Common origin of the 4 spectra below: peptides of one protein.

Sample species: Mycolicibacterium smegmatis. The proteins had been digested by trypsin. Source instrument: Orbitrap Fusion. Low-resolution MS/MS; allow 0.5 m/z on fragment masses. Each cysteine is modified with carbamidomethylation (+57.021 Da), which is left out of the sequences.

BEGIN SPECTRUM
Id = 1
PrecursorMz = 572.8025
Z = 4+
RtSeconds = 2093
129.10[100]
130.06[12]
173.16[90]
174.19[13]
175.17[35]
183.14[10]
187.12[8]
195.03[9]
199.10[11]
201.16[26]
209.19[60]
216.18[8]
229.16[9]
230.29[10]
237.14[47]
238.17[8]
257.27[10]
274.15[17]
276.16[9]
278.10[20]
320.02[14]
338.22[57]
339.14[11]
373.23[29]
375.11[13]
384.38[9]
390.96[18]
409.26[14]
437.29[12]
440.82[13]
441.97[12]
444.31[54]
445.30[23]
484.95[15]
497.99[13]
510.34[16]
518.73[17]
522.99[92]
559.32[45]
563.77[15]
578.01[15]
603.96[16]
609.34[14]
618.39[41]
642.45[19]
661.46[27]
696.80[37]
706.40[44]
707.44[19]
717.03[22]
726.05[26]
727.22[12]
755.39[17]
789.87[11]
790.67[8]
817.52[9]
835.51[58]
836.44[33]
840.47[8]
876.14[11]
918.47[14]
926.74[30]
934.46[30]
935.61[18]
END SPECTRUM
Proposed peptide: TVHVTATKEDGSKVEFDAVVR [0.99]
Annotation: 175.17 = y1; 274.15 = y2; 373.23 = y3; 187.12 = y3++; 444.31 = y4; 559.32 = y5; 706.40 = y6; 835.51 = y7; 934.46 = y8; 603.96 = y11++; 661.46 = y12++; 726.05 = y13++; 789.87 = y14++; 840.47 = y15++; 876.14 = y16++; 926.74 = y17++; 618.39 = y17+++; 696.80 = y19+++; 201.16 = b2; 338.22 = b3; 437.29 = b4; 609.34 = b6; 183.14 = b2-H2O; 173.16 = a2; 510.34 = a5; 707.44 = y6 isotope; 836.44 = y7 isotope; 935.61 = y8 isotope

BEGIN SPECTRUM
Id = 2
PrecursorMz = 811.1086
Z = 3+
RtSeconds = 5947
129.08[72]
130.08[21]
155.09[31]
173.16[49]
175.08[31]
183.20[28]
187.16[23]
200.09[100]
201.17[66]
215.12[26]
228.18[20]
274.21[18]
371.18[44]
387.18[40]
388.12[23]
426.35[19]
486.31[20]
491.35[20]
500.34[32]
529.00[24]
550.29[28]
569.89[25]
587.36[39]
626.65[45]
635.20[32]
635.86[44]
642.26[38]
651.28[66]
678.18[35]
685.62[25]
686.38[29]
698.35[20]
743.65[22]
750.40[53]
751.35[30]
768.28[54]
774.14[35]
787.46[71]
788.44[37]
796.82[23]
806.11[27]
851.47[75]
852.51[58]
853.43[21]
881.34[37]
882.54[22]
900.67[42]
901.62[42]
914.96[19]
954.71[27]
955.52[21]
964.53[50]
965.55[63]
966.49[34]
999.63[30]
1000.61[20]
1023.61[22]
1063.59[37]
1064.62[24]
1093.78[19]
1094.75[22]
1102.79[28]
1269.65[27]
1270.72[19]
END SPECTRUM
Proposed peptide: LSGEIKPGVTATDVVLTVTDM(+15.99)LR [0.99]
Annotation: 175.08 = y1; 550.29 = y4; 651.28 = y5; 750.40 = y6; 851.47 = y7; 426.35 = y7++; 964.53 = y8; 1063.59 = y9; 387.18 = b4; 500.34 = b5; 1269.65 = b13; 635.20 = b13++; 183.20 = b2-H2O; 965.55 = b10-NH3; 173.16 = a2; 751.35 = y6 isotope; 1064.62 = y9 isotope; 1270.72 = b13 isotope

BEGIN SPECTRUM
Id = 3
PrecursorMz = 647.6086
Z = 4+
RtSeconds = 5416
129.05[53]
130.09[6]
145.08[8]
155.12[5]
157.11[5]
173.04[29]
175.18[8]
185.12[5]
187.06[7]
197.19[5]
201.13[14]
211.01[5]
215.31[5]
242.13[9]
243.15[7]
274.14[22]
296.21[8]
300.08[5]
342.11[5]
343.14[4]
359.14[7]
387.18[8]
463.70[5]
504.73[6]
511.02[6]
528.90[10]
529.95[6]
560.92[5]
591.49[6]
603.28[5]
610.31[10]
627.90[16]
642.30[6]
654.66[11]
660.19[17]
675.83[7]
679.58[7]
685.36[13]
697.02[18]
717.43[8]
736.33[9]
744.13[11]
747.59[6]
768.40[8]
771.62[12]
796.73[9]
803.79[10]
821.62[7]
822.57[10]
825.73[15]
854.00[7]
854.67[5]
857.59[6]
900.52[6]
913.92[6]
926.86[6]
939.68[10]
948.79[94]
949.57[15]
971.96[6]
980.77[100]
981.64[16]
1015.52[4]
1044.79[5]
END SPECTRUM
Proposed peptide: LSGEIKPGVTATDVVLTVTDM(+15.99)LRR [0.99]
Annotation: 175.18 = y1; 591.49 = y4; 296.21 = y4++; 560.92 = y9++; 660.19 = y11++; 717.43 = y12++; 768.40 = y13++; 803.79 = y14++; 854.00 = y15++; 980.77 = y18++; 1044.79 = y19++; 697.02 = y19+++; 796.73 = y22+++; 825.73 = y23+++; 201.13 = b2; 387.18 = b4; 685.36 = b14++; 173.04 = a2; 610.31 = b6-H2O or y10++

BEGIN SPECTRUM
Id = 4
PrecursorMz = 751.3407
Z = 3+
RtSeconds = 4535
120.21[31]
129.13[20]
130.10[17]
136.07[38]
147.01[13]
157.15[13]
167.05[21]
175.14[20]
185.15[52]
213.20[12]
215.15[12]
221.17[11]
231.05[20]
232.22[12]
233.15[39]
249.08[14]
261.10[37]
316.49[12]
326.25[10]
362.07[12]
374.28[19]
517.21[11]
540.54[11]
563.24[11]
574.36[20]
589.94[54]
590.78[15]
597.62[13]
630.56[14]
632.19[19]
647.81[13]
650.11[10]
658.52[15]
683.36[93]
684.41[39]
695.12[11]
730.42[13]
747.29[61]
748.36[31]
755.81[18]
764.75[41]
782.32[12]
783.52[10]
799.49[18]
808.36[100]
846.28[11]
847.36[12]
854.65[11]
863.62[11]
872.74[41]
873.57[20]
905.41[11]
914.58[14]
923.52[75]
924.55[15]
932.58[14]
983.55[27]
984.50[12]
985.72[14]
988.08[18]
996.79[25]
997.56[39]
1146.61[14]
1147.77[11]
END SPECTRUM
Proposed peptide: EMFTESYADVFKGDDRWR [0.99]
Annotation: 175.14 = y1; 517.21 = y3; 632.19 = y4; 747.29 = y5; 374.28 = y5++; 932.58 = y7; 540.54 = y8++; 589.94 = y9++; 647.81 = y10++; 764.75 = y12++; 808.36 = y13++; 872.74 = y14++; 996.79 = y16++; 261.10 = b2; 157.15 = y1-H2O; 233.15 = a2; 120.21 = imm F; 136.07 = imm Y; 748.36 = y5 isotope

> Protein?
Aconitate hydratase A (acnA, A0QX20).

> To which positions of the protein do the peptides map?
LSGEIKPGVTATDVVLTVTDMLR (253-275), LSGEIKPGVTATDVVLTVTDMLRR (253-276), EMFTESYADVFKGDDRWR (648-665), TVHVTATKEDGSKVEFDAVVR (895-915).

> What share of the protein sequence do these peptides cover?
covered=63; length=943 residues; coverage=7%